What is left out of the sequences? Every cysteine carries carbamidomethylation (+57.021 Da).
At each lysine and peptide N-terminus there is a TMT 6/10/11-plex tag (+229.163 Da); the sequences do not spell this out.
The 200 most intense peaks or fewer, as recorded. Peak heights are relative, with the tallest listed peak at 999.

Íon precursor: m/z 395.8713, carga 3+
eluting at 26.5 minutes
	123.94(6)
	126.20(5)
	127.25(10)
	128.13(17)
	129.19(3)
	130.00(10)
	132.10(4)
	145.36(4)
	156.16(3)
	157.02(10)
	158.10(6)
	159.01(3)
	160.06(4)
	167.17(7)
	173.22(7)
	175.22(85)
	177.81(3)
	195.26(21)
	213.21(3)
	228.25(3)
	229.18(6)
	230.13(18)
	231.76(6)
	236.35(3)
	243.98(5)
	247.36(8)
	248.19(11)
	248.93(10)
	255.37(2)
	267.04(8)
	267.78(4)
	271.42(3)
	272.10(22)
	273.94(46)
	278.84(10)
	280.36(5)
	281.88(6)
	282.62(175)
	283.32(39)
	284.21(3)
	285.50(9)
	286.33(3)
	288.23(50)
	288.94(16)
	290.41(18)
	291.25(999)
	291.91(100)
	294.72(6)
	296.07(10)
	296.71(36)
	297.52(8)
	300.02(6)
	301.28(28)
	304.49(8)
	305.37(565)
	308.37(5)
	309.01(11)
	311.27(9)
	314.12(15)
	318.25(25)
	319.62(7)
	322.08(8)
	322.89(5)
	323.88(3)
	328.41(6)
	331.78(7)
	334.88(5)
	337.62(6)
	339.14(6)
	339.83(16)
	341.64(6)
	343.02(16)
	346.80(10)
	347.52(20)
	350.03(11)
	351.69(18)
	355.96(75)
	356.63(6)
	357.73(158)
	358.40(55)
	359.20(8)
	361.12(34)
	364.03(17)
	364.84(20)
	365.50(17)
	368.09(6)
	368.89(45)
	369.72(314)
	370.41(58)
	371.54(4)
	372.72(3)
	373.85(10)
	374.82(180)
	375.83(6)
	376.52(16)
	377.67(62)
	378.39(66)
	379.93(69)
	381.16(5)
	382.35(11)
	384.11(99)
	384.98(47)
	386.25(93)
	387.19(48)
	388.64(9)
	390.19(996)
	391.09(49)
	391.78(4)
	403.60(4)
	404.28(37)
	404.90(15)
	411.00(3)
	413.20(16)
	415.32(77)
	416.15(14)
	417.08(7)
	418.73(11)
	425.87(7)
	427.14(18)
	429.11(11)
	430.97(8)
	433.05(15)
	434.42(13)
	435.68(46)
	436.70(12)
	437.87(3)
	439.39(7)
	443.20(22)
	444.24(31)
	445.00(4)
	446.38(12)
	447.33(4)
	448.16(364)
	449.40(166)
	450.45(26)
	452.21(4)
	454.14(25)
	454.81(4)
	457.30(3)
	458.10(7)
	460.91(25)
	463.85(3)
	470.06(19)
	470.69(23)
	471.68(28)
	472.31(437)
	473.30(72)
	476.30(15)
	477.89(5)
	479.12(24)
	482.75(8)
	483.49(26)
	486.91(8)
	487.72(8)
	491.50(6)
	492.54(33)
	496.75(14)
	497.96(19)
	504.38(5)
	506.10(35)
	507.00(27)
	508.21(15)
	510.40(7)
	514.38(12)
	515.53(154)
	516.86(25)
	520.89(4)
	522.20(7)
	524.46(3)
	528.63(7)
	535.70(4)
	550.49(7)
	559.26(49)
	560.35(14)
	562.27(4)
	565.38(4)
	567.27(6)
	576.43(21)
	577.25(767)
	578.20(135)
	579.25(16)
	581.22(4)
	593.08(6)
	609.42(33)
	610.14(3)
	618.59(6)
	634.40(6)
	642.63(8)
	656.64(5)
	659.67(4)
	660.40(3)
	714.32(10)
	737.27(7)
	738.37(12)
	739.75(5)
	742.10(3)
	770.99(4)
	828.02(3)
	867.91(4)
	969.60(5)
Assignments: y1 +R = 175.22, y2 +I = 288.23, y3 +C = 448.16, y4 +E = 577.25, y5++ +H = 357.73, y6++ +G = 386.25, y7++ +N = 443.20, b1 +A = 301.28, b2 +N = 415.32, b3 +G = 472.31, b4 +H = 609.42, b4++ = 305.37, b5++ +E = 369.72, a3 = 444.24, p-H2O+++ = 390.19, b2 M+1 = 416.15, b3 M+1 = 473.30, y4 M+1 = 578.20
Sequence: ANGHECIR - 0.99
Chemical formula: C45[13C]4H81N16[15N]O15S; Calculated monoisotopic mass: 1184.5923 Da; Protein's organism: Paratrimastix pyriformis; Measured neutral mass: 1184.592 Da; Order not shown by the fragments: none

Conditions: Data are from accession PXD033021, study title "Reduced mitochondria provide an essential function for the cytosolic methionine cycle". The sample analysed here came from Paratrimastix pyriformis. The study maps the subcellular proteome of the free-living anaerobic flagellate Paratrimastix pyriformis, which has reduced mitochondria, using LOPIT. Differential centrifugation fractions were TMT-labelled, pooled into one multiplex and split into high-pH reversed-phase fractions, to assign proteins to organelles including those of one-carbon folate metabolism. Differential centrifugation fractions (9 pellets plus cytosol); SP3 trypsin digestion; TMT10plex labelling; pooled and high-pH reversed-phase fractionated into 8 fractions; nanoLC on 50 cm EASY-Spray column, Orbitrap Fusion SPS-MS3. Experimental condition: material: cells; tmt channels: differential centrifugation subcellular fractions (LOPIT). The proteins were cleaved with trypsin. Which instrument and fragmentation? Orbitrap Fusion and CID. Fragment m/z values are accurate only to about 0.5.